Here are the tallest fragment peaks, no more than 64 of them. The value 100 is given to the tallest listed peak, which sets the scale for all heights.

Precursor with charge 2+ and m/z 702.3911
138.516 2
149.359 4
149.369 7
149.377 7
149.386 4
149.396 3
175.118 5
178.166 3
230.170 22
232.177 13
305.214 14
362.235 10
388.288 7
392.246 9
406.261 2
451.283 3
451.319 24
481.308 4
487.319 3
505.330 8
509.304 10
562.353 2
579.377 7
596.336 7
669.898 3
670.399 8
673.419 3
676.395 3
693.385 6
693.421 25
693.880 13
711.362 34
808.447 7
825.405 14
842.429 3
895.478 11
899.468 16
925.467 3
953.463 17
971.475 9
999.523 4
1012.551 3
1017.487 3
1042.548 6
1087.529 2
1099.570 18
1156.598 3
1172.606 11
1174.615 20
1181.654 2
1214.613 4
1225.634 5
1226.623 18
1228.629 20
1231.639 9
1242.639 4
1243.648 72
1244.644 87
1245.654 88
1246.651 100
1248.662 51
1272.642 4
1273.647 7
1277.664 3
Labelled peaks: cleaved tag at 305.214, b1 at 362.235, y1 at 451.319, a2 at 481.308, b2 at 509.304, y2-NH3 at 562.353, y2 at 579.377, b3 at 596.336, y3-NH3 at 676.395, precursor-H2O++ at 693.385, y3 at 693.421, precursor-NH3++ at 693.880, b4 at 711.362, y4 at 808.447, b5 at 825.405, y5 at 895.478, a6 at 925.467, b6 at 953.463, y6 at 1042.548
Proposed sequence: [TMTpro]-GFSDNQK[TMTpro]
Conf.: 99%
Alternatives: none
Molecular formula: C49[13C]14H100N12[15N]4O19; Calculated mass: 1402.7702 Da; Mass error: -1.8 ppm; Matched intensity: 24%; Organism: Homo sapiens; Neutral mass: 1402.768 Da; Termini: one end was not made by the enzyme; Order not shown by the fragments: none

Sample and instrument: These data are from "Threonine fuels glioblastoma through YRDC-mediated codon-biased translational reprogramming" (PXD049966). The material is from Homo sapiens. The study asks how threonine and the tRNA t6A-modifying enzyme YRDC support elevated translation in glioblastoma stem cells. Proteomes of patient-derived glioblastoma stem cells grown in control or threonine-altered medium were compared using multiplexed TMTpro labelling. Experimental condition: strain: GSC456; material: glioblastoma stem cells; health: glioblastoma; fraction: 04. The digest was prepared with trypsin. Instrument: Orbitrap Fusion Lumos (fragmentation by HCD).